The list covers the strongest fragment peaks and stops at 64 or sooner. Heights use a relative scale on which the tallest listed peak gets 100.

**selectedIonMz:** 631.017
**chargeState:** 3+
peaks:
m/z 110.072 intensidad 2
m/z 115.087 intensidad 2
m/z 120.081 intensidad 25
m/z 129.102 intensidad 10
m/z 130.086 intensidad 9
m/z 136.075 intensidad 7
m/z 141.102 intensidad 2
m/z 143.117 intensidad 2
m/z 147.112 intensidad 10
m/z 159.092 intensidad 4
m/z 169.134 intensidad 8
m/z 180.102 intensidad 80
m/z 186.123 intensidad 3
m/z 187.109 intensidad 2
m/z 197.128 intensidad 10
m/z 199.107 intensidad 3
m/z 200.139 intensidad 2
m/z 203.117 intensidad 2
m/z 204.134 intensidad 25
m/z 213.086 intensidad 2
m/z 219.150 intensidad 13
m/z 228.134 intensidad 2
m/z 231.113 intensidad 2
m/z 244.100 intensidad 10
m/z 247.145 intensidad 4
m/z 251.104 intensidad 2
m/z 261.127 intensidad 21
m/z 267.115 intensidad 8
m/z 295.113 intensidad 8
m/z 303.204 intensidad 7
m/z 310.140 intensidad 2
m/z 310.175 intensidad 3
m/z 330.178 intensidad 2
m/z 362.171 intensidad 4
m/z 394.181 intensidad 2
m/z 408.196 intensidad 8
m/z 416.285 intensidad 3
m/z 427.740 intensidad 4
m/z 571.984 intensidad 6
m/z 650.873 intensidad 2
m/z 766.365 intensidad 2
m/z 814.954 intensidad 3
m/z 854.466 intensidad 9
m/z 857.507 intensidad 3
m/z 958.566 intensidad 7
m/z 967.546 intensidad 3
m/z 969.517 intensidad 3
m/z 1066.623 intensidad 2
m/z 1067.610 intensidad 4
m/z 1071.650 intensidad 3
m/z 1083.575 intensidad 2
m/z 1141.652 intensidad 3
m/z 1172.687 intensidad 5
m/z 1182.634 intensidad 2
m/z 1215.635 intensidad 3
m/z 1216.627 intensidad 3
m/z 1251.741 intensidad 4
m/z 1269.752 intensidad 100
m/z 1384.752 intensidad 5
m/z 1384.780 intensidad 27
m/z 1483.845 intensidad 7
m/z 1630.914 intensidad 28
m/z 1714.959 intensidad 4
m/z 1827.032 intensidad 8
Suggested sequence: IM[Oxidation]FVDPTLTVRADIVGK - 99%
PTMs: oxidation on M2
Monoisotopic mass: 1890.0285 Da
Matched intensity: 62%
Backbone bonds with an ion: 10 of 16
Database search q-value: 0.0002
Protein's organism: Danio rerio
Precursor neutral mass: 1890.029 Da
Annotated peaks: 120.08 imm(F); 129.10 y1-H2O; 130.09 y1-NH3; 147.11 y1; 186.12 y2-H2O; 187.11 y2-NH3; 197.13 b2-CH4SO; 199.11 internal PT; 204.13 y2; 213.09 internal DP; 219.15 internal FV-CO; 247.15 internal FV; 261.13 b2; 267.12 internal M[Oxidation]F-CO; 295.11 internal M[Oxidation]F; 303.20 y3; 362.17 internal FVD; 394.18 internal M[Oxidation]FV; 408.20 b3; 416.29 y4; 958.57 y9; 1071.65 y10; 1251.74 y12-H2O; 1269.75 y12; 1384.78 y13; 1483.85 y14; 1630.91 y15

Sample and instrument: The sample comes from Danio rerio. Experimental condition: material: larval heads. The peptides come from proteins digested with trypsin. Source instrument: Q Exactive. These are deconvoluted peaks, so an ion of higher charge, the precursor included, can appear at its 1+ m/z.